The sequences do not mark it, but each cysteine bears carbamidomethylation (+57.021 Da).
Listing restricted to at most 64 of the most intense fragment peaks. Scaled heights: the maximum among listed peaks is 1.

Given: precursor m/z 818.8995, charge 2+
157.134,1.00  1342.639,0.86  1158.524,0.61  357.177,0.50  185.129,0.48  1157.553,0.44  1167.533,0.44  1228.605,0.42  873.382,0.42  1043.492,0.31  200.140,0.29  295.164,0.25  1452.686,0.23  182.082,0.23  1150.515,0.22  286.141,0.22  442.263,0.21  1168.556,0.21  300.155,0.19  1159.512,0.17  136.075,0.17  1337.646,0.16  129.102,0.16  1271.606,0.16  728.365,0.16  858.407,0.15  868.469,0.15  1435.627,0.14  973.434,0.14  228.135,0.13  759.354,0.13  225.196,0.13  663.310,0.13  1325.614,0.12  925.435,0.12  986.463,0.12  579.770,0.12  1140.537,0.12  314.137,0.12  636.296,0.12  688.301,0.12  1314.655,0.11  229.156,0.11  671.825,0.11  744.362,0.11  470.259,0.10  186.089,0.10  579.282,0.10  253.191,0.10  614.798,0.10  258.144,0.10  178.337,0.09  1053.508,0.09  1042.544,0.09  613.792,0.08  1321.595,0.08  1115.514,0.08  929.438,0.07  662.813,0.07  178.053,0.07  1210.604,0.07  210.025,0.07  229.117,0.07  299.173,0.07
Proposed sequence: AIDGINQRSSDANLY
Match confidence: 99%
Chemical formula: C68H109N21O26 | Precursor error: -0.5 ppm | Matched intensity: 66% | Backbone bonds with an ion: 12 of 14 | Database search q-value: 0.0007 | Protein: Cathelicidin antimicrobial peptide (CAMP, P49913) | Taxon: Homo sapiens
Fragment annotation:
157.134,1.00(a2)  1342.639,0.86(b13)  1158.524,0.61(unknown)  357.177,0.50(b4)  185.129,0.48(b2)  1157.553,0.44(b11)  1167.533,0.44(y10)  1228.605,0.42(b12)  873.382,0.42(unknown)  1043.492,0.31(unknown)  200.140,0.29(IN-CO internal)  295.164,0.25(y2)  1452.686,0.23(y13)  182.082,0.23(y1)  1150.515,0.22(y10-NH3)  286.141,0.22(IDG internal)  442.263,0.21(a5)  1168.556,0.21(unknown)  300.155,0.19(b3)  1159.512,0.17(unknown)  136.075,0.17(Imm-Y)  1337.646,0.16(y12)  129.102,0.16(unknown)  1271.606,0.16(unknown)  728.365,0.16(b14²⁺)  858.407,0.15(unknown)  868.469,0.15(b8)  1435.627,0.14(y13-NH3)  973.434,0.14(unknown)  228.135,0.13(IN internal)  759.354,0.13(unknown)  225.196,0.13(unknown)  663.310,0.13(b13-NH3²⁺)  1325.614,0.12(b13-NH3)  925.435,0.12(y8)  986.463,0.12(unknown)  579.770,0.12(unknown)  1140.537,0.12(b11-NH3)  314.137,0.12(unknown)  636.296,0.12(unknown)  688.301,0.12(unknown)  1314.655,0.11(unknown)  229.156,0.11(unknown)  671.825,0.11(b13²⁺)  744.362,0.11(unknown)  470.259,0.10(b5)  186.089,0.10(AN internal)  579.282,0.10(b11²⁺)  253.191,0.10(unknown)  614.798,0.10(b12²⁺)  258.144,0.10(unknown)  178.337,0.09(unknown)  1053.508,0.09(y9)  1042.544,0.09(b10)  613.792,0.08(unknown)  1321.595,0.08(unknown)  1115.514,0.08(unknown)  929.438,0.07(unknown)  662.813,0.07(b13-H2O²⁺)  178.053,0.07(unknown)  1210.604,0.07(b12-H2O)  210.025,0.07(unknown)  229.117,0.07(ID internal)  299.173,0.07(ANL internal)

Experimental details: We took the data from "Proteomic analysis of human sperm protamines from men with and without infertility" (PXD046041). Material from Homo sapiens was analysed. Enzyme used for proteolysis: chymotrypsin. Mass spectrometer used: Orbitrap Fusion Lumos.